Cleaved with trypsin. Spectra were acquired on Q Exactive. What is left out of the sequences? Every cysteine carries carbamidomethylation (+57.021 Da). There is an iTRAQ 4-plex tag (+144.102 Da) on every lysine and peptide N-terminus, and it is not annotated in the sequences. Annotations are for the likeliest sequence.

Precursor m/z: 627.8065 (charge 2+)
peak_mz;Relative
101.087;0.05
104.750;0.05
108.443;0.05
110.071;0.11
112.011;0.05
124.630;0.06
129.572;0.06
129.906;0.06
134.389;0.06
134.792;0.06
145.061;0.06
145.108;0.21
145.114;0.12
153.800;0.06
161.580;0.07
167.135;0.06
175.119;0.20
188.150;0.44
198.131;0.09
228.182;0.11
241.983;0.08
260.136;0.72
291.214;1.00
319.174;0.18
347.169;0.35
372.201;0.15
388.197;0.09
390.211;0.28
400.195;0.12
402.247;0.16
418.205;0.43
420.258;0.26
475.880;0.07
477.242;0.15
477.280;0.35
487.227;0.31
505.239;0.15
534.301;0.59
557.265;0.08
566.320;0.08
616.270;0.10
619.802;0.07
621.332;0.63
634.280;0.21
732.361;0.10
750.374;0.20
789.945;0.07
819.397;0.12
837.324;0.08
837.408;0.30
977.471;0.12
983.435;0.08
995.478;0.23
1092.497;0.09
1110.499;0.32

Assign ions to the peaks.
internal SG 145.061
whole tag 145.108
b1 260.136
y1 291.214
a2 319.174
b2 347.169
a3 390.211
b3-H2O 400.195
y2-H2O 402.247
b3 418.205
y2 420.258
a4 477.242
y3 477.280
b4-H2O 487.227
b4 505.239
y4 534.301
b5-H2O 616.270
y5 621.332
b5 634.280
y6-H2O 732.361
y6 750.374
y7-H2O 819.397
y7 837.408
y9-H2O 977.471
y9 995.478

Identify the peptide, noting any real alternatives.
DSASESGGEK - 0.99

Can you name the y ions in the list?
y1, y2, y3, y4, y5, y6, y7 and y9.

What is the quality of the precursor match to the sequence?
The calculated value is m/z 627.8062, and the resulting error is +0.4 ppm.

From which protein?
Isoform 2 of Cylicin-2 (Cylc2, A0A571BEE2-2), residues 248 to 257.